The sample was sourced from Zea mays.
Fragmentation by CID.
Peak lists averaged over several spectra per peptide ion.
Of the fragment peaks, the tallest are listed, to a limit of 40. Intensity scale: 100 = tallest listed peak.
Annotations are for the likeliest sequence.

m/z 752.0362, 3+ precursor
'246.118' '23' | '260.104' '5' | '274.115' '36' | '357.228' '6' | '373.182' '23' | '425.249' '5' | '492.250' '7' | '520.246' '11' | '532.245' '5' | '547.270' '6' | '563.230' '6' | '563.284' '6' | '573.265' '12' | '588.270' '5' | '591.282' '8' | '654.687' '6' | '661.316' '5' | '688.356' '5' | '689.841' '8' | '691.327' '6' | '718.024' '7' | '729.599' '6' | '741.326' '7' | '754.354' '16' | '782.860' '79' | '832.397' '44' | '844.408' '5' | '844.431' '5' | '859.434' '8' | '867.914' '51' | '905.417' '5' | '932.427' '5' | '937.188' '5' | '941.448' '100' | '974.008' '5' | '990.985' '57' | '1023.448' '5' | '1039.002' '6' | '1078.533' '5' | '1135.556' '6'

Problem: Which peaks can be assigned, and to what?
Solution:
- 246.118: a2
- 274.115: b2
- 373.182: b3
- 492.250: a4
- 520.246: b4
- 563.284: a5
- 573.265: b5-H2O
- 591.282: b5
- 661.316: y11++
- 689.841: y12++
- 754.354: y13++
- 782.860: y14++
- 832.397: y15++
- 844.431: y7
- 867.914: y16++
- 932.427: y17-H2O++
- 941.448: y17++
- 990.985: y18++
- 1078.533: y9
- 1135.556: y10

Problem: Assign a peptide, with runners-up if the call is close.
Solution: SWVFAVGEGWGPHGAQHYLR
Reliability: near certain

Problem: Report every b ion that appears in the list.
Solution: b2, b3, b4 and b5.